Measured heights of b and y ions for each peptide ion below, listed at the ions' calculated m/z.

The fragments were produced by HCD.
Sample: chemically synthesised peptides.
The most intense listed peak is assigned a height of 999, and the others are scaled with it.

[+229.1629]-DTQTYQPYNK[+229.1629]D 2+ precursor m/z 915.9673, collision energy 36
1486.738=39 [y10]; 1385.690=13 [y9]; 1340.632=39 [b9]; 1257.631=92 [y8]; 1226.589=39 [b8]; 1156.584=105 [y7]; 1063.526=26 [b7]; 993.520=79 [y6]
966.473=565 [b6]; 865.462=999 [y5]; 849.449=131 [b10^2+]; 838.414=329 [b5]; 768.409=79 [y4]; 675.351=315 [b4]; 605.346=223 [y3]; 574.303=315 [b3]
491.303=171 [y2]; 446.245=171 [b2]; 345.197=381 [b1]

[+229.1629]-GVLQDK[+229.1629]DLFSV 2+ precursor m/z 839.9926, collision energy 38
1293.725=40 [y9]; 1214.714=10 [b7]; 1180.641=30 [y8]; 1052.583=40 [y7]; 937.556=120 [y6]; 781.453=110 [b10^2+]; 742.430=270 [b5]; 737.937=230 [b9^2+]
664.403=260 [b8^2+]; 627.403=90 [b4]; 607.861=999 [b7^2+]; 550.347=60 [b6^2+]; 499.344=130 [b3]; 386.260=230 [b2]; 287.192=140 [b1]; 205.118=20 [y2]

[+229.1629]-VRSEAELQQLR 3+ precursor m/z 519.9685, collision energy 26
857.484=333 [y7]; 786.447=166 [y6]; 692.393=833 [b10^2+]; 657.404=333 [y5]; 635.851=999 [b9^2+]; 571.822=444 [b8^2+]; 544.320=389 [y4]; 507.793=278 [b7^2+]
451.251=555 [b6^2+]; 416.262=166 [y3]; 386.729=166 [b5^2+]; 351.211=555 [b4^2+]; 329.206=55 [y5^2+]; 288.203=111 [y2]; 286.690=55 [b3^2+]; 243.174=55 [b2^2+]
175.119=833 [y1]

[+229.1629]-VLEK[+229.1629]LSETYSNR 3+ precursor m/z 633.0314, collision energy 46
1568.848=70 [y11]; 969.464=170 [y8]; 856.380=270 [y7]; 784.928=100 [y11^2+]; 769.348=50 [y6]; 728.386=40 [y10^2+]; 679.918=150 [b8^2+]; 663.864=70 [y9^2+]
640.305=390 [y5]; 629.395=340 [b7^2+]; 571.365=440 [b3]; 564.873=220 [b6^2+]; 539.257=200 [y4]; 521.357=220 [b5^2+]; 464.815=400 [b4^2+]; 442.323=400 [b2]
376.194=130 [y3]; 329.239=889 [b1]; 289.162=140 [y2]; 175.119=999 [y1]

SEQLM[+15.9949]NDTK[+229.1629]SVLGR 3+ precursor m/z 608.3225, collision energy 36
1218.700=27 [y9]; 989.630=40 [y7]; 824.924=40 [b13^2+]; 803.943=200 [y12^2+]; 739.914=440 [y11^2+]; 683.372=706 [y10^2+]; 609.854=999 [y9^2+]; 552.832=413 [y8^2+]
531.325=226 [y5]; 495.319=906 [y7^2+]; 458.225=80 [b4]; 444.795=213 [y6^2+]; 444.293=80 [y4]; 345.224=333 [y3]; 345.140=400 [b3]; 232.140=226 [y2]
217.082=573 [b2]; 175.119=426 [y1]

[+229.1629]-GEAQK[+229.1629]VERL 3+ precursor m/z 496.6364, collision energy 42
615.330=178 [b4]; 601.359=311 [y8^2+]; 600.853=444 [b7^2+]; 536.837=266 [y7^2+]; 536.332=266 [b6^2+]; 516.314=67 [y4]; 501.319=22 [y6^2+]; 486.798=999 [b5^2+]
437.290=22 [y5^2+]; 417.246=133 [y3]; 416.234=400 [b2]; 288.203=377 [y2]; 287.192=111 [b1]; 132.102=67 [y1]

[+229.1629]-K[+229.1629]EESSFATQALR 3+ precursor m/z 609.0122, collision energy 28
1109.559=209 [y10]; 980.516=403 [y9]; 825.959=507 [b11^2+]; 806.452=194 [y7]; 769.417=999 [b10^2+]; 733.898=477 [b9^2+]; 669.869=253 [b8^2+]; 659.383=268 [y6]
619.345=492 [b7^2+]; 588.346=268 [y5]; 583.827=492 [b6^2+]; 510.292=313 [b5^2+]; 466.776=253 [b4^2+]; 423.260=611 [b3^2+]; 358.739=462 [b2^2+]; 294.218=179 [b1^2+]
175.119=671 [y1]

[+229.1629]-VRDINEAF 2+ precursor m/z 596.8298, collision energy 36
1027.573=90 [b7]; 956.536=270 [b6]; 827.494=130 [b5]; 713.451=50 [b4]; 600.367=140 [b3]; 514.290=460 [b7^2+]; 485.340=50 [b2]; 478.772=999 [b6^2+]
414.250=260 [b5^2+]; 237.123=140 [y2]; 166.086=480 [y1]

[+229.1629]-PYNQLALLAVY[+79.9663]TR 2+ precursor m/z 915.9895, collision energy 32
1142.677=10 [b8]; 1029.593=20 [b7]; 986.507=10 [y8]; 916.509=999 [b6]; 915.470=10 [y7]; 845.472=20 [b5]; 802.386=10 [y6]; 732.388=20 [b4]
689.302=20 [y5]; 604.329=10 [b3]; 519.196=10 [y3]; 490.286=10 [b2]; 175.119=20 [y1]

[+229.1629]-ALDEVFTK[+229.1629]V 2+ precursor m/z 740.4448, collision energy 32
1179.682=190 [y8]; 1066.598=230 [y7]; 1005.545=100 [b7]; 951.571=539 [y6]; 904.498=180 [b6]; 822.529=250 [y5]; 757.429=430 [b5]; 723.460=490 [y4]
681.905=729 [b8^2+]; 658.361=420 [b4]; 576.392=270 [y3]; 529.318=999 [b3]; 475.344=230 [y2]; 414.291=320 [b2]; 301.207=490 [b1]

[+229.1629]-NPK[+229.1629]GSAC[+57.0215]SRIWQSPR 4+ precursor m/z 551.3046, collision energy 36
929.999=26 [y14^2+]; 786.426=205 [y6]; 702.844=128 [y12^2+]; 676.700=333 [b14^3+]; 674.333=230 [y11^2+]; 673.342=538 [y5]; 644.349=359 [b13^3+]; 630.842=179 [b8^2+]
620.335=999 [y14^3+]; 615.338=359 [b12^3+]; 587.984=26 [y13^3+]; 587.326=205 [b7^2+]; 572.652=154 [b11^3+]; 515.283=51 [y8^2+]; 510.626=51 [b10^3+]; 507.311=282 [b6^2+]
487.262=333 [y4]; 472.931=384 [b9^3+]; 471.792=179 [b5^2+]; 428.276=102 [b4^2+]; 399.766=154 [b3^2+]; 359.204=230 [y3]; 344.213=615 [b1]; 337.174=26 [y5^2+]
272.172=154 [y2]; 175.119=333 [y1]

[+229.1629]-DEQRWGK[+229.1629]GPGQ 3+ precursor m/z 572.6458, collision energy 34
1001.500=40 [b6]; 958.531=200 [y7]; 785.431=50 [b10^2+]; 758.399=130 [b4]; 715.430=150 [y5]; 686.370=500 [y10^2+]; 679.883=50 [b7^2+]; 621.849=949 [y9^2+]
602.298=240 [b3]; 557.820=160 [y8^2+]; 479.769=120 [y7^2+]; 474.240=969 [b2]; 386.729=70 [y6^2+]; 379.703=480 [b4^2+]; 358.219=40 [y5^2+]; 358.172=310 [y4]
345.197=999 [b1]; 301.151=350 [y3]; 204.098=140 [y2]; 147.076=280 [y1]